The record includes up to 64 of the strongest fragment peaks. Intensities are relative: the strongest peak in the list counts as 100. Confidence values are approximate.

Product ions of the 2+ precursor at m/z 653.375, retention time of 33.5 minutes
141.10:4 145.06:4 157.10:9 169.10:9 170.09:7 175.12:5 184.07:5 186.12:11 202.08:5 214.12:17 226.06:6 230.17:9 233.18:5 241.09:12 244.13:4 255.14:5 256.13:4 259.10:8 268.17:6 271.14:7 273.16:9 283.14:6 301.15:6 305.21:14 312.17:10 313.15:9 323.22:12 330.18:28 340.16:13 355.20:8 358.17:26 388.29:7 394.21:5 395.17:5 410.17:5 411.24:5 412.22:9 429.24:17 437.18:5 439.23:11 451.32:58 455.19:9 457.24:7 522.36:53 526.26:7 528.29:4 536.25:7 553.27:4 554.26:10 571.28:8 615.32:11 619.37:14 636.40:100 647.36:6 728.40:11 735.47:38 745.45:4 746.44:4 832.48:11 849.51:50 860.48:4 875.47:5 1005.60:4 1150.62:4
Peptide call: VGGSGVNVNAK(+304.21) (99%)
PTMs: a TMTpro tag on K11
Calculated mass: 1304.7373 Da
Intensity explained: 71%
Bonds covered: 9 of 10
From protein: Neuroblast differentiation-associated protein AHNAK (AHNAK, Q09666)
Organism: Homo sapiens
Observed mass: 1304.735 Da
Peaks accounted for:
451.32: y1
522.36: y2
636.40: y3
735.47: y4
849.51: y5
1005.60: y7
157.10: b2
214.12: b3
301.15: b4
358.17: b5
457.24: b6
571.28: b7
619.37: y3-NH3
832.48: y5-NH3
283.14: b4-H2O
340.16: b5-H2O
439.23: b6-H2O
553.27: b7-H2O
554.26: b7-NH3
186.12: a3
273.16: a4
330.18: a5
429.24: a6
145.06: int GS
184.07: int GGS-H2O
202.08: int GGS
244.13: int SGV
259.10: int GGSG
271.14: int GVN
305.21: whole tag

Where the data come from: Sampled organism(s): Homo sapiens. Cleaved with trypsin. Fragmentation: HCD; instrument: Orbitrap Exploris 480.